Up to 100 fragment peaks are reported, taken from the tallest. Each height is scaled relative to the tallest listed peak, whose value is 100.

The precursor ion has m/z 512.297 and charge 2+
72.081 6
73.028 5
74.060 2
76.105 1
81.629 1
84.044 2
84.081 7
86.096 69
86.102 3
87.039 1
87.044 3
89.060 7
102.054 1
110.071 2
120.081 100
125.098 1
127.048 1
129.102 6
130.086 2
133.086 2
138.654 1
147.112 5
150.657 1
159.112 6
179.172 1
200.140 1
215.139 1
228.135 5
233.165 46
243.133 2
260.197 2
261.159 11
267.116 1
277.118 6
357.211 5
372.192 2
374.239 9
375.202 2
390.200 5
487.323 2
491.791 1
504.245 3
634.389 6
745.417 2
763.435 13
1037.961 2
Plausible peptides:
- FLEFLNLK [0.99]
PTMs: none
Matched intensity: 87%
Bonds covered: 6 of 7
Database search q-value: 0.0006
Observed mass: 1022.579 Da
Residues whose order the peaks leave open: F1-L2
Assigned peaks: immonium F 120.081 | immonium L/I 86.096 | a2 233.165 | y6 763.435 | b2 261.159 | y3 374.239 | immonium K-NH3 84.081 | y5 634.389 | y1-H2O 129.102 | EF internal 277.118 | y3-NH3 357.211 | b3 390.200 | y1 147.112 | LN internal 228.135 | EFLN internal 504.245 | immonium E-H2O 84.044 | LE internal 243.133 | y2 260.197 | y6-H2O 745.417 | FLN internal 375.202 | y1-NH3 130.086 | y4 487.323 | b3-H2O 372.192 | LN-CO internal 200.140 | LE-CO internal 215.139 | immonium E 102.054

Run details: Sample details: organism: Helicobacter pylori. Digestion was done with trypsin.